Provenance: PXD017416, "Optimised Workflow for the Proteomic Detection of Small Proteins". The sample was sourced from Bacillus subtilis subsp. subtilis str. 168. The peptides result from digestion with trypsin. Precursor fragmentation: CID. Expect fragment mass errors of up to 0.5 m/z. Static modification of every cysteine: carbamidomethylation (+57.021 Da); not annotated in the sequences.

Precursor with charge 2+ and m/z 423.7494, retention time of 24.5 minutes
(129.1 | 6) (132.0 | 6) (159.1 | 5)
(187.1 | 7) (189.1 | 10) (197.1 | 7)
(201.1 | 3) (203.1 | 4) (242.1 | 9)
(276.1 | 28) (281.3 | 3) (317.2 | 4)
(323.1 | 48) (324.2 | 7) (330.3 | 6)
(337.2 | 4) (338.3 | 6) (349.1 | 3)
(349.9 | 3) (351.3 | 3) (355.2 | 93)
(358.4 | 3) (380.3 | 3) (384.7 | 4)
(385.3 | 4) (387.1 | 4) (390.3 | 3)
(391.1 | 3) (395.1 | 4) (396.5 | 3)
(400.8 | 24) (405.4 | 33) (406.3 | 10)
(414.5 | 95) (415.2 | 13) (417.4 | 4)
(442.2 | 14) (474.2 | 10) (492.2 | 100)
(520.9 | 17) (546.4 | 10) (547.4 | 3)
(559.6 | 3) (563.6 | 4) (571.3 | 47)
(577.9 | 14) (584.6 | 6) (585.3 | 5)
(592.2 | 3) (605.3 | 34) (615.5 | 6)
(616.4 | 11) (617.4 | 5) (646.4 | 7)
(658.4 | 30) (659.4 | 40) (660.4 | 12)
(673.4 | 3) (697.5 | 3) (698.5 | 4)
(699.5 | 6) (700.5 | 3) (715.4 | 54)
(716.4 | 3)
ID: KILSESGL (prob. 99%)
Mods: none; Formula: C37H67N9O13; Error: -1.9 ppm; Explained intensity: 59%; Species: Bacillus subtilis; Peptide ends: one end was not made by the enzyme
Peak annotations:
- y1, 132.0
- y2, 189.1
- b2, 242.1
- y3, 276.1
- b3-H2O, 337.2
- b3-NH3, 338.3
- b3, 355.2
- y4-H2O, 387.1
- precursor-H2O(2+), 414.5
- b4, 442.2
- y5-H2O, 474.2
- y5, 492.2
- b5, 571.3
- y6, 605.3
- b6, 658.4
- b7-H2O, 697.5
- b7, 715.4
- b7 M+1, 716.4